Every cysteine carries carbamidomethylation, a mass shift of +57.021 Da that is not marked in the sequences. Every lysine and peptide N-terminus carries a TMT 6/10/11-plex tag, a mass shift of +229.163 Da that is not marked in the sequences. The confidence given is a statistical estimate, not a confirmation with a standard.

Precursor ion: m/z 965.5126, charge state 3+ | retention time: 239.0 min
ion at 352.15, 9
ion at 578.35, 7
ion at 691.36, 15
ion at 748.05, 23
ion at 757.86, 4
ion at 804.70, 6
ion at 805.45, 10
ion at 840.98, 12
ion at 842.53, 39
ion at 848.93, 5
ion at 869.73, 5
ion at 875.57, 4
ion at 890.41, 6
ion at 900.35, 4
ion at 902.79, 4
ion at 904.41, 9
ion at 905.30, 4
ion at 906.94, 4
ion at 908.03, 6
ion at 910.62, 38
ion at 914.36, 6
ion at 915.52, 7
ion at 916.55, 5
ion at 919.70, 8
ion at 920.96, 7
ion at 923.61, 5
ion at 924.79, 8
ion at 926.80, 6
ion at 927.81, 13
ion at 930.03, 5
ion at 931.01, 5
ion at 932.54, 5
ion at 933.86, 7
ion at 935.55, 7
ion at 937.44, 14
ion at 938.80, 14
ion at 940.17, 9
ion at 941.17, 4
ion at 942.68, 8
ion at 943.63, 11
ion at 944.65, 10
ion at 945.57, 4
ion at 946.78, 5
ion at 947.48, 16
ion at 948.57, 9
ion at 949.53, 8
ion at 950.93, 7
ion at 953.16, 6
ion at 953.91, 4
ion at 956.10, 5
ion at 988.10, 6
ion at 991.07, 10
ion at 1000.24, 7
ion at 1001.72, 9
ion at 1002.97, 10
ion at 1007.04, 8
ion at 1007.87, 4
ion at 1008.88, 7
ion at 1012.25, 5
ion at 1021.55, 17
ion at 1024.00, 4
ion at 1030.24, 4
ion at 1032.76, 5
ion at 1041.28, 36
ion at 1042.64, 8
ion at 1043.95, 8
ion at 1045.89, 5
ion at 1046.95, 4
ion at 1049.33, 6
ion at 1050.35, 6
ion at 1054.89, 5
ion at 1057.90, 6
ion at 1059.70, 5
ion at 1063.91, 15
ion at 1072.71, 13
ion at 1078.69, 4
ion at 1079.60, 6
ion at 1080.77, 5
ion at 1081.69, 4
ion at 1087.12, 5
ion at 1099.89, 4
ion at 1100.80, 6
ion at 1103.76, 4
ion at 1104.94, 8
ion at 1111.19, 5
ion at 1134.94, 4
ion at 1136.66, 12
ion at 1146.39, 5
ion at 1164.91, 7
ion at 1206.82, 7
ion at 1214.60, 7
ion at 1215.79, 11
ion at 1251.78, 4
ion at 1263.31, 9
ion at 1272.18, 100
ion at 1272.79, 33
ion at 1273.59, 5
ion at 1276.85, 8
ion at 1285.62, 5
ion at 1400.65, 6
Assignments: y2 (352.15), y7 (914.36), y8 (1042.64), y10 (1214.60), y11 (1285.62), y12 (1400.65), b4 (942.68), b8^2+ (691.36), b9^2+ (748.05), b10^2+ (805.45), b11^2+ (840.98), b14^2+ (991.07), b15^2+ (1072.71), b16^2+ (1136.66), b18^2+ (1215.79), b19^2+ (1272.18), b7-NH3 (1251.78), b19-H2O^2+ (1263.31)
Proposed peptides:
1. KEEPNVLLLDAGDQYQGTIWF	99%
Monoisotopic mass: 2893.5268 Da
Precursor mass error: -3.7 ppm
Intensity explained: 29%
Cleavages seen: 11 of 20
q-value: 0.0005
Source protein: 5'-nucleotidase (Nt5e, P21588)
Location: 75-95
Organism: Rattus norvegicus
Observed mass: 2893.516 Da
Peptide ends: one end was not made by the enzyme
Residues whose order the peaks leave open: K1-P4, N5-L8, G12-D13, G17-T18, W20-F21

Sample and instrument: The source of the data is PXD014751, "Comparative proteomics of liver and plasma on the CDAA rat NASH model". The biological material was derived from Rattus norvegicus. Liver homogenised, or plasma depleted of six abundant proteins; SDS denaturation, TCEP/iodoacetamide, acetone precipitation, trypsin/LysC digest, TMT labelling, high-pH reversed-phase fractionation into 8 fractions; nanoLC C18 75 cm, Orbitrap Fusion Lumos SPS-MS3. Sample conditions: strain: Han Wistar (RjHan:WI); time: 12 weeks on diet; diet: CDAA and CSAA animals mixed in one TMT plex. Protease for the digest: trypsin. These are CID spectra acquired on Orbitrap Fusion Lumos. Fragments were measured at unit resolution, so match them within 0.5 m/z.